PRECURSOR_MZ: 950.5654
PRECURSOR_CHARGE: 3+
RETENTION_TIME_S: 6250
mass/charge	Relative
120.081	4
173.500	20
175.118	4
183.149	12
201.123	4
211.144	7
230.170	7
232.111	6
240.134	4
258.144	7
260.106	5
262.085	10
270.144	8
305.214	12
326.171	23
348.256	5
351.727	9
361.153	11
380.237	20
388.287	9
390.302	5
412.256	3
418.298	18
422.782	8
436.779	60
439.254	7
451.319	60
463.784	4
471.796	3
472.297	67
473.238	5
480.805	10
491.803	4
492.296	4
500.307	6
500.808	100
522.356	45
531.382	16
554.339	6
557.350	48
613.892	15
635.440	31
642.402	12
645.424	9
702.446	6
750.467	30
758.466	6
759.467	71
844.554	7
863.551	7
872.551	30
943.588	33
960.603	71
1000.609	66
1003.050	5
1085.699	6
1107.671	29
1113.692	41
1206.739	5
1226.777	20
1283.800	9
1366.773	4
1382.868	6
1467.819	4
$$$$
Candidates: {"[TMTpro]-LINGGIAGLIGVTC[Carbamidomethyl]VFPIDLAK[TMTpro]": "almost certain, 99%"}
Chemical formula: C119[13C]14H223N27[15N]4O34S | Calculated mass: 2848.6746 Da | Error: -0.1 ppm | Backbone bonds with an ion: 21 of 21 | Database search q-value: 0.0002 | From protein: Mitochondrial glutamate carrier 1 (Slc25a22, A0A0G2K5L2) | Protein positions: 12-33 | Taxon: Rattus norvegicus
Peak labels:
ion	m/z
imm(F)	120.081
internal PI-CO	183.149
internal VT	201.123
internal PI	211.144
internal C[Carbamidomethyl]V-CO	232.111
internal GVT-H2O	240.134
internal GVT	258.144
internal C[Carbamidomethyl]V	260.106
internal TC[Carbamidomethyl]	262.085
whole tag	305.214
internal PID	326.171
internal VTC[Carbamidomethyl]	361.153
a1	390.302
b1	418.298
internal PIDL	439.254
y1	451.319
y6-H2O(2+)	471.796
internal FPID	473.238
y6(2+)	480.805
y2	522.356
b2	531.382
y7(2+)	554.339
y3	635.440
b3	645.424
b4	702.446
y4	750.467
b5	759.467
a6	844.554
y5	863.551
b6	872.551
b7	943.588
y6	960.603
b8	1000.609
a9	1085.699
y7	1107.671
b9	1113.692
y8	1206.739
b10	1226.777
b11	1283.800
y9	1366.773
b12	1382.868
y10	1467.819

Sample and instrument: Sample source (organism): Rattus norvegicus. Recorded for this sample: material: whole brain. The enzyme used for digestion was trypsin. The measurements used Orbitrap Fusion as the mass spectrometer and HCD for fragmentation.